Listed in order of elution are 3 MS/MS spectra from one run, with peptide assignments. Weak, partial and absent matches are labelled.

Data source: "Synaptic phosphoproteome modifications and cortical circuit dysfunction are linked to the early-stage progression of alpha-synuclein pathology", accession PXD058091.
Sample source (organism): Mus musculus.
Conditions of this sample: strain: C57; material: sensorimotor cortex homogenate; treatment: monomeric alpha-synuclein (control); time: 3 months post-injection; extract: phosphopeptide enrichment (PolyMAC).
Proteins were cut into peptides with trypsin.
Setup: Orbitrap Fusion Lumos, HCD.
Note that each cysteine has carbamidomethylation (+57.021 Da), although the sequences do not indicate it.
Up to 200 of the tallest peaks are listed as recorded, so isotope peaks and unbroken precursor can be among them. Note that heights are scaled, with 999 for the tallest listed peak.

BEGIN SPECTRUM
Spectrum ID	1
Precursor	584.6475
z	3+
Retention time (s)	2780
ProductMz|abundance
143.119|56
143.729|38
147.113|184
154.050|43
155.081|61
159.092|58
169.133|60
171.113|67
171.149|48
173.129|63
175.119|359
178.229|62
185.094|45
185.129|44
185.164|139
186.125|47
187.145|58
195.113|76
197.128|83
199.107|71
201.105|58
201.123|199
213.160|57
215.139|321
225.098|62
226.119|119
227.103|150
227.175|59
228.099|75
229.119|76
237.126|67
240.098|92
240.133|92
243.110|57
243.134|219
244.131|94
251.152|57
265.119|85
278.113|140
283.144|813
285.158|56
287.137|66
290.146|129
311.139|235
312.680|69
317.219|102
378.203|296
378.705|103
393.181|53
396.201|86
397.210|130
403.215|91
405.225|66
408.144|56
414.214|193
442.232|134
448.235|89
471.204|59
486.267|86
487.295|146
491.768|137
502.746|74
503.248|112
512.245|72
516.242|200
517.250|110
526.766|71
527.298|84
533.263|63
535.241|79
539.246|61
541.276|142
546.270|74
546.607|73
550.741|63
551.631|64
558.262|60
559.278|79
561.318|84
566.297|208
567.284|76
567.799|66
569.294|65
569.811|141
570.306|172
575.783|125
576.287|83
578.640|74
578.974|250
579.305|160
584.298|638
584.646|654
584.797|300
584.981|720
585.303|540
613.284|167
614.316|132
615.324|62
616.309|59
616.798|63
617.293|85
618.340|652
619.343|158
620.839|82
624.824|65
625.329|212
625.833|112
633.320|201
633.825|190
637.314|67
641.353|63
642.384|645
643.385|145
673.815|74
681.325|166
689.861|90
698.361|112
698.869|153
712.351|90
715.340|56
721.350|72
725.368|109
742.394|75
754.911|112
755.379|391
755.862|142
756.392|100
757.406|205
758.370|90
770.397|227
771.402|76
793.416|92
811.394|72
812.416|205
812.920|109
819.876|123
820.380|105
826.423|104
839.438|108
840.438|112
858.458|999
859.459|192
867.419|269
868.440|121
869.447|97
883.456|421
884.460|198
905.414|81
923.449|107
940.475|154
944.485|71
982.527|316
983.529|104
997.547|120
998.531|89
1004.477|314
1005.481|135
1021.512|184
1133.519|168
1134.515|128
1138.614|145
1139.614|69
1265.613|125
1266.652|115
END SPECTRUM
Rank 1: KDLEQGVVGAHGLLCR - secure
Fragment assignments: 175.119: y1, 448.235: y3, 561.318: y4, 618.340: y5, 378.203: y6++, 883.456: y8, 442.232: y8++, 982.527: y9, 491.768: y9++, 1138.614: y11, 569.811: y11++, 698.361: y13++, 754.911: y14++, 812.416: y15++, 244.131: b2, 614.316: b5, 770.397: b7, 567.799: b11++, 625.329: y12-NH3++, 226.119: b2-H2O, 227.103: b2-NH3, 578.640: precursor-H2O+++, 578.974: precursor-NH3+++, 584.646: precursor+++, 285.158: int. QGV, 378.705: y6++ isotope, 579.305: precursor-NH3+++ isotope, 584.981: precursor+++ isotope, 615.324: b5 isotope, 619.343: y5 isotope, 625.833: y12-NH3++ isotope, 698.869: y13++ isotope, 771.402: b7 isotope, 812.920: y15++ isotope, 884.460: y8 isotope, 983.529: y9 isotope, 1139.614: y11 isotope
Probably mixed in: IEYNVEHSVDYVER, 3+, precursor 584.61. Ions: 243.134: b2, 566.297: y4, 681.325: y5, 867.419: y7, 1004.477: y8, 1133.519: y9

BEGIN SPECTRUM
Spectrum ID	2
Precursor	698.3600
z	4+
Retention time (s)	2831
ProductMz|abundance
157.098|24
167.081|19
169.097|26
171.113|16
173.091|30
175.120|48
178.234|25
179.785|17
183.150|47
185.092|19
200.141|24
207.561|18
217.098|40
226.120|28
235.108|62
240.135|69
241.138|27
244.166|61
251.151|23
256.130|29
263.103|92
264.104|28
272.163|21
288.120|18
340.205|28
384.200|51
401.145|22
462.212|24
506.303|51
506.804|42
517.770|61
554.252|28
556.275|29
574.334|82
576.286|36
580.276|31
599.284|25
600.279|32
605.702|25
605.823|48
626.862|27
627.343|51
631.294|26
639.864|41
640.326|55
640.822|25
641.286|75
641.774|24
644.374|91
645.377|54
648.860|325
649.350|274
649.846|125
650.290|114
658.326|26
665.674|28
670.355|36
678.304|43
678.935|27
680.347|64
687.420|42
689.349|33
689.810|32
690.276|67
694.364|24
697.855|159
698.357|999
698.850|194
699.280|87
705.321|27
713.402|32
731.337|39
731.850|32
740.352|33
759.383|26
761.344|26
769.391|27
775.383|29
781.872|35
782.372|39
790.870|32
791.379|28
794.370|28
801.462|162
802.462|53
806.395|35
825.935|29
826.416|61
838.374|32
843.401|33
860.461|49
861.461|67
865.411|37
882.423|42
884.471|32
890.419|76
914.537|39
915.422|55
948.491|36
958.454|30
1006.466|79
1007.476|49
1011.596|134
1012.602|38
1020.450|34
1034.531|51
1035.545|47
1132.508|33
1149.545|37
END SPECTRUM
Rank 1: RGTS[Phospho]PVTQVKDETTAQPLNLSSRPK - favoured; RGT[Phospho]SPVTQVKDETTAQPLNLSSRPK - outside chance
The site of the modification is ambiguous.
Fragment assignments under the best match: 244.166: y2, 574.334: y5, 687.420: y6, 801.462: y7, 914.537: y8, 1011.596: y9, 506.303: y9++, 678.304: b6, 1006.466: b9, 689.810: b12++, 740.352: b13++, 790.870: b14++, 890.419: b16++, 884.471: y16-NH3++, 384.200: b4-H3PO4, 761.344: b7-H2O, 731.337: b13-H2O++, 781.872: b14-H2O++, 782.372: b14-NH3++, 698.357: precursor++++, 506.804: y9++ isotope, 791.379: b14++ isotope, 802.462: y7 isotope, 1007.476: b9 isotope, 1012.602: y9 isotope

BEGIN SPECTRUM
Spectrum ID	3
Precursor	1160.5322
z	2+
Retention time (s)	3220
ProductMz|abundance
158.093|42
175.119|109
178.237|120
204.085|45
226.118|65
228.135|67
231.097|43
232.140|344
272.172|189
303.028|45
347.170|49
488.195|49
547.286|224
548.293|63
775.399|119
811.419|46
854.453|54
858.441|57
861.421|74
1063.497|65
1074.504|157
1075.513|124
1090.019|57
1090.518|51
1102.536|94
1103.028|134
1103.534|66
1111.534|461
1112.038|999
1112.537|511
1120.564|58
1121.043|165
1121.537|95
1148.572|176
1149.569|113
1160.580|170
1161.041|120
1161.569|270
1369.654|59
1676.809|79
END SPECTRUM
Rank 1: TEQELPRPQS[Phospho]PSDLDSLDGR - probable
Fragment assignments: 175.119: y1, 232.140: y2, 347.170: y3, 547.286: y5, 775.399: y7, 1074.504: y10, 231.097: b2, 488.195: b4, 854.453: b7, 158.093: y1-NH3, 1148.572: b10-H3PO4, 1111.534: precursor-H3PO4++, 226.118: int. PQ, 548.293: y5 isotope, 1075.513: y10 isotope, 1112.038: precursor-H3PO4++ isotope, 1112.537: precursor-H3PO4++ 2nd isotope, 1149.569: b10-H3PO4 isotope